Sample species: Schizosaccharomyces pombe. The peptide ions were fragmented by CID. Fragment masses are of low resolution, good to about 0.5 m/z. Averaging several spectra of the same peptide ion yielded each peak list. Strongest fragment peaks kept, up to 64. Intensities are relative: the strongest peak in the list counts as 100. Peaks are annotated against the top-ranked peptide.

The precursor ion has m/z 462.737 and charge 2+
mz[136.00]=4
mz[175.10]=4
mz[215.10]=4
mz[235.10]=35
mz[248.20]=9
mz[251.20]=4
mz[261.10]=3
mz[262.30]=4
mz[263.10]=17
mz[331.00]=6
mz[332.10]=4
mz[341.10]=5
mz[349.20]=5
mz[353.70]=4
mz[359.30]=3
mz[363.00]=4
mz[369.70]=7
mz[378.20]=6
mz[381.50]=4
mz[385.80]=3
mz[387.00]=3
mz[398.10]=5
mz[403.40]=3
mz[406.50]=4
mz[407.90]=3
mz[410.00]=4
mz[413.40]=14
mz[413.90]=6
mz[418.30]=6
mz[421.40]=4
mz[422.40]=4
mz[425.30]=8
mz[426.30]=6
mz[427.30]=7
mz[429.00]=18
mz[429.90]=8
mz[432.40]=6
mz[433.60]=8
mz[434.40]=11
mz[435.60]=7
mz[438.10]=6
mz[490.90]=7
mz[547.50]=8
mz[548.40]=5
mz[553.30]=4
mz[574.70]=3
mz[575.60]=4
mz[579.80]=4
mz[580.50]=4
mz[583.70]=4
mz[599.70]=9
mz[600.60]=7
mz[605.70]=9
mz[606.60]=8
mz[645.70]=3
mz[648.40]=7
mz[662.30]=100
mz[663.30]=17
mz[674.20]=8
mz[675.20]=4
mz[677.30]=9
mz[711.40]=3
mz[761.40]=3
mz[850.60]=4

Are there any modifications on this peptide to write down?
None.

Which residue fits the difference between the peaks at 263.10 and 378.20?
gap=115.10; residue=aspartate (D); residue mass=115.03

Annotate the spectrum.
y(2) +TK at 248.20, y(4) +AD at 434.40, y(6) +DI at 662.30, y(7) +V at 761.40, b(2) +YV at 263.10, b(3) +D at 378.20, b(6) +IAD at 677.30, a(2) at 235.10, y(6)+i at 663.30

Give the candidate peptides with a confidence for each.
YVDIADTK
ID confidence: 0.99

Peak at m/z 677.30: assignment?
m/z 677.30 is due to b(6), that is, the first 6 residues (YVDIAD), charge 1+.

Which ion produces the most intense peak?
The peak at m/z 662.30 is y(6): the last 6 residues (DIADTK), charge 1+.

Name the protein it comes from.
THO complex subunit Tho3 (THO3, Q9USL1), residues 259 to 266.